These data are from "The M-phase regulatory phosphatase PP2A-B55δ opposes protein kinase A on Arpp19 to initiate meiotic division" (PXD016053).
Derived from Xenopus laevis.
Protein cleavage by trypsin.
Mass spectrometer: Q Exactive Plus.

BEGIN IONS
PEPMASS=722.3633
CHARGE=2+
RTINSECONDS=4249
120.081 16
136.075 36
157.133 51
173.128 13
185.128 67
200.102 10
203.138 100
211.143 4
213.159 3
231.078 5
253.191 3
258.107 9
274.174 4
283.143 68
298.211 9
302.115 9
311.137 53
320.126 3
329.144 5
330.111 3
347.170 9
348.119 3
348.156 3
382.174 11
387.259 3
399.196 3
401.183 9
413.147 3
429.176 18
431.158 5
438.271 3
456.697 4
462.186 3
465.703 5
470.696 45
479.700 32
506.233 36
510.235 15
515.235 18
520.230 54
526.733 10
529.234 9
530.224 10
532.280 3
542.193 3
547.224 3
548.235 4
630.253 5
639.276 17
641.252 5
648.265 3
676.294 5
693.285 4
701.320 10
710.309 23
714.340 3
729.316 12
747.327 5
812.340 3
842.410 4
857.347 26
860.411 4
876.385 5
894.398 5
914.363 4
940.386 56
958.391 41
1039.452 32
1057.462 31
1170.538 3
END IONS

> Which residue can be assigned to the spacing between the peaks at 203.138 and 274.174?
Gap 71.036: alanine (A), residue mass 71.037.

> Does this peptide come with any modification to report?
Yes. To be listed: oxidation on M7.

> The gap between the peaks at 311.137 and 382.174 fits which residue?
The peaks are 71.037 apart, matching alanine (A) with residue mass 71.037.

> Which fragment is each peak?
{"203.138": "y2", "274.174": "y3", "387.259": "y4", "311.137": "b2", "382.174": "b3", "510.235": "b4", "639.276": "b5", "710.309": "b6", "857.347": "b7", "958.391": "b8", "1057.462": "b9", "1170.538": "b10", "185.128": "y2-H2O", "693.285": "b6-NH3", "894.398": "b8-CH4SO", "940.386": "b8-H2O", "1039.452": "b9-H2O", "283.143": "a2", "200.102": "internal AQ", "213.159": "internal VL", "258.107": "internal QE", "298.211": "internal LAL", "302.115": "internal AM[Oxidation]T-H2O", "320.126": "internal AM[Oxidation]T", "329.144": "internal AQE", "330.111": "internal EAM[Oxidation]-H2O", "347.170": "internal FAQ", "348.119": "internal EAM[Oxidation]", "348.156": "internal M[Oxidation]TV", "120.081": "imm(F)", "136.075": "imm(Y)"}

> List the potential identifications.
1. YFAQEAM[Oxidation]TVLALA (99%)